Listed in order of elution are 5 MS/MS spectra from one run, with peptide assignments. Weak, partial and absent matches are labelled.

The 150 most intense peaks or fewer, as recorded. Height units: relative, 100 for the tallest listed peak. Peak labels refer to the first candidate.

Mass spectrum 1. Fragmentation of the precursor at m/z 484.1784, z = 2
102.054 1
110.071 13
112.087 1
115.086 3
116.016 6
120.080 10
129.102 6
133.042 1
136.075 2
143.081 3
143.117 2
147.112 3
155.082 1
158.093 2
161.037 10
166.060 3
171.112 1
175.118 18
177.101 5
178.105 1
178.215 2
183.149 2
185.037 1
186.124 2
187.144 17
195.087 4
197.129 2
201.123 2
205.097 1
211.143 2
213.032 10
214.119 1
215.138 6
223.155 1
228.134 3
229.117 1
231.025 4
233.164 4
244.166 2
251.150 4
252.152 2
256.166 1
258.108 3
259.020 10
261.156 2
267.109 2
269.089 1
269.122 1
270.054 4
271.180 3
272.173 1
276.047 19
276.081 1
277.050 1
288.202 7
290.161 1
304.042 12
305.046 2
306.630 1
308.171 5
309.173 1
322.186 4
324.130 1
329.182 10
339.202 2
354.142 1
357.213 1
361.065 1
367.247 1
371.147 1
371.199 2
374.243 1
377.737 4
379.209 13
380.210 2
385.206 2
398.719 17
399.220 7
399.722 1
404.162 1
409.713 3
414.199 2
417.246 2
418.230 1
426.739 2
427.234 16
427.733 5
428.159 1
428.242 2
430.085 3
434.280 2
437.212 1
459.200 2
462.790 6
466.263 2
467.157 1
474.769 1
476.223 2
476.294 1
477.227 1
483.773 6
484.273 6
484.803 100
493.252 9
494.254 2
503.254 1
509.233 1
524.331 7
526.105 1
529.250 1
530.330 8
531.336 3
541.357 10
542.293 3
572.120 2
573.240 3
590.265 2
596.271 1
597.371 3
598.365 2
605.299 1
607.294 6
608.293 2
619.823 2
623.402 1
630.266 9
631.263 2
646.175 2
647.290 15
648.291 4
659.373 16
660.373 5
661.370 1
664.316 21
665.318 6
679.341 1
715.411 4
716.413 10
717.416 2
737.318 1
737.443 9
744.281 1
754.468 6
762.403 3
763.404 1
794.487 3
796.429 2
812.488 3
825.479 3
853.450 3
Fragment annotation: -
Rank 1: no reliable match

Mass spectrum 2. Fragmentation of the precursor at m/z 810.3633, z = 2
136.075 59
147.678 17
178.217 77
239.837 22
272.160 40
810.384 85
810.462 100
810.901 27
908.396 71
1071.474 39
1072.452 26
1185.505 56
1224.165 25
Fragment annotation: 908.396 y7, 136.075 immonium Y, 1185.505 y9, 272.160 b3, 1071.474 y8
Rank 1: TGLYNYYD[Dehydrated]DEKEK
Certainty: 15%
Next best: TGLYNYYDD[Dehydrated]EKEK [15%]

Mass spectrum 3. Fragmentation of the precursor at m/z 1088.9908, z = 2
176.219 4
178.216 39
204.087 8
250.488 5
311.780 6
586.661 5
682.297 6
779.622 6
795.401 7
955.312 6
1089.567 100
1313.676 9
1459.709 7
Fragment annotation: 795.401 y6, 682.297 y5
Rank 1: EM[Oxidation]FEDTVEERVINEEYK at M+1
Certainty: 60%

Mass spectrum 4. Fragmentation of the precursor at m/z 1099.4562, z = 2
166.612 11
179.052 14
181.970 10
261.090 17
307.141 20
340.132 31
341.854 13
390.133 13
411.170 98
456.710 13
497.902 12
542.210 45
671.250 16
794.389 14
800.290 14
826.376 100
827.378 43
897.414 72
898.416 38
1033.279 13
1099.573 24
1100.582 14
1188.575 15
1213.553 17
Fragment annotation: 826.376 y7, 411.170 b4, 897.414 y8, 542.210 b5, 827.378 y7 isotope, 898.416 y8 isotope, 340.132 b3, 307.141 y2, 261.090 internal-ME, 671.250 b6, 800.290 b7, 390.133 internal-MEE
Rank 1: C[Pyro-carbamidomethyl]PVAMEEADDTVAPSSTFC[Carbamidomethyl]K
Certainty: 40%

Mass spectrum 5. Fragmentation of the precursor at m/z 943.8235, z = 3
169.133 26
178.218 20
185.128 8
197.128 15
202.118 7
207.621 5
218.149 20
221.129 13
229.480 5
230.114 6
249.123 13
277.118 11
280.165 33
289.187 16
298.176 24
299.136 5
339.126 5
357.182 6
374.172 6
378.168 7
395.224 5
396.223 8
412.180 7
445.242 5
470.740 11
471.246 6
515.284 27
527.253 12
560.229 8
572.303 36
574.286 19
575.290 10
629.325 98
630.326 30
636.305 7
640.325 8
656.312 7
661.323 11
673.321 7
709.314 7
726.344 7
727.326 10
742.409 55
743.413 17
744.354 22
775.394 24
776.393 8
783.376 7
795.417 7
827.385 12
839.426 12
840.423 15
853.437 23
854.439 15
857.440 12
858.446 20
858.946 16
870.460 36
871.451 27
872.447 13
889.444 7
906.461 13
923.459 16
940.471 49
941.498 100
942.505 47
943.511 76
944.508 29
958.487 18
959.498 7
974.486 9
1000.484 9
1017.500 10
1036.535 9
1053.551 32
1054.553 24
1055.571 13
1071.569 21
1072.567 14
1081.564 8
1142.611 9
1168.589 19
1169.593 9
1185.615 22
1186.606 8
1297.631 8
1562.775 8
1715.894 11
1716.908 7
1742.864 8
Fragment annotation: 941.498 y10, 629.325 y7, 742.409 y8, 940.471 b9-H2O, 942.505 y10 isotope, 572.303 y6, 870.460 y9, 280.165 internal-PVT-H2O, 1053.551 b10-H2O, 630.326 y7 isotope, 871.451 y17-NH3++, 515.284 y5, 169.133 internal-PV-CO, 1054.553 b10-H2O isotope, 298.176 internal-PVT, 853.437 y9-NH3, 744.354 b7, 1185.615 y12, 1071.569 b10, 218.149 y2, 1168.589 y12-NH3, 574.286 internal-PVTFE, 958.487 b9, 743.413 y8 isotope, 289.187 y3, 197.128 internal-PV, 840.423 b8-NH3, 854.439 y9-NH3 isotope, 1072.567 b10 isotope, 221.129 internal-TF-CO, 249.123 internal-TF, 857.440 b8, 839.426 b8-H2O, 277.118 internal-FE, 661.323 internal-PVTFES, 727.326 b7-NH3, 575.290 internal-PVTFE isotope, 1169.593 y12-NH3 isotope, 1562.775 y15, 1297.631 y13-NH3, 185.128 b2, 396.223 b4-H2O, 1081.564 y11-NH3, 726.344 b7-H2O, 202.118 internal-TQ-CO, 959.498 b9 isotope, 378.168 internal-TFE, 230.114 internal-TQ, 445.242 internal-PVTF
Rank 1: LATQSNEITIPVTFESR[Deamidated]AQLGGPEAAK
Certainty: 99%
Mods: citrullination on R17; Precursor mass error: -2.4 ppm; Taxon: Homo sapiens

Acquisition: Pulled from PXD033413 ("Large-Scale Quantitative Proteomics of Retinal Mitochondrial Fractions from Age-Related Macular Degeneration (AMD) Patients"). Taxon: Homo sapiens. Conditions of this sample: material: retinal pigment epithelium, organelle-enriched fraction; clinical group: early AMD (Minnesota Grading System stage 2). Proteins were subjected to digestion with trypsin. These spectra were measured on Orbitrap Fusion Lumos.